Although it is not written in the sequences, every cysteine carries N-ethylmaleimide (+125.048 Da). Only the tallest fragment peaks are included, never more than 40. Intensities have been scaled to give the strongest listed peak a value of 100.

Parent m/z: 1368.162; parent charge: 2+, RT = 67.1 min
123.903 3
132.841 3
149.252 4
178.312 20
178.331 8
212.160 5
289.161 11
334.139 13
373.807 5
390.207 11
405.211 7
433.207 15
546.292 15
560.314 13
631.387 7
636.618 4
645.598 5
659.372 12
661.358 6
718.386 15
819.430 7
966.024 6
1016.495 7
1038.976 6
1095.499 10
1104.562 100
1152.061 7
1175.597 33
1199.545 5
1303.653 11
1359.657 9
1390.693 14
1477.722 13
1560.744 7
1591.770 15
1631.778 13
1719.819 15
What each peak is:
- y3, 289.16
- y4, 390.21
- y6, 560.31
- y7, 661.36
- y8, 718.39
- y9, 819.43
- y12, 1104.56
- y13, 1175.60
- y14, 1303.65
- y15, 1390.69
- y16, 1477.72
- y17, 1591.77
- y19, 1719.82
- y23^2, 1038.98
- y25^2, 1152.06
- b3, 334.14
- b4, 433.21
- b5, 546.29
- b6, 659.37
- b10, 1016.50
- b16, 1560.74
- b17, 1631.78
- a4, 405.21
- precursor-17^2, 1359.66
Candidate: GEFVLLGGNEGANSSQAPSTTGTGLTGGR (prob. 99%)
Chemical formula: C113H183N35O44 | Calculated monoisotopic mass: 2734.3158 Da | Matched intensity: 82% | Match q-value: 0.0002 | Protein: non-specific serine/threonine protein kinase (FGENESH: predicted gene_13.12, A0A0K3CT02) | Organism: Rhodotorula toruloides | Order not fixed by the main ion series: G1-F3, G7-E10, G11-A12, P18-T20, G24-L25, G27-R29

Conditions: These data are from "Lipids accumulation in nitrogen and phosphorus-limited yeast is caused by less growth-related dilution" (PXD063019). The study's record names Yarrowia lipolytica and Rhodotorula toruloides. Digestion of the proteins employed trypsin. Fragmented by HCD.